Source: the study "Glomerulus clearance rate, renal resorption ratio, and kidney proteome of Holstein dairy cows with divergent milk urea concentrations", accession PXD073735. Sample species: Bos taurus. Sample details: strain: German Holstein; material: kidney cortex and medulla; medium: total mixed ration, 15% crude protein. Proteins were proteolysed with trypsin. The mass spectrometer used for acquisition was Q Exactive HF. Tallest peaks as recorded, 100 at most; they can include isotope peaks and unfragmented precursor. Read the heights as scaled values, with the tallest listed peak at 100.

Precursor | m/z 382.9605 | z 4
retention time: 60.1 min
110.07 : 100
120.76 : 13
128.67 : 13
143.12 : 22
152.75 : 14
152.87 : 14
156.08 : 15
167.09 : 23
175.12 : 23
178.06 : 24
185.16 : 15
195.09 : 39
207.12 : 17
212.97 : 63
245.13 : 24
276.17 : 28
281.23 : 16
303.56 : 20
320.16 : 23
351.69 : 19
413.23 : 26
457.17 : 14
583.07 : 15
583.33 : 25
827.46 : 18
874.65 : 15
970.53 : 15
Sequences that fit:
- GHGLISHMLAVHTR: fairly high, 90%
Error: +2.4 ppm; Share of listed intensity explained: 49%; Neutral mass: 1527.813 Da; Order taken from the database: G1-H2, G3-H7, M8-L9, A10-V11
Marked peaks: imm H at 110.07, a2 at 167.09, y1 at 175.12, b2 at 195.09, y3(2+) at 207.12, y2 at 276.17, b7(2+) at 351.69, y3 at 413.23, y5 at 583.33, y7 at 827.46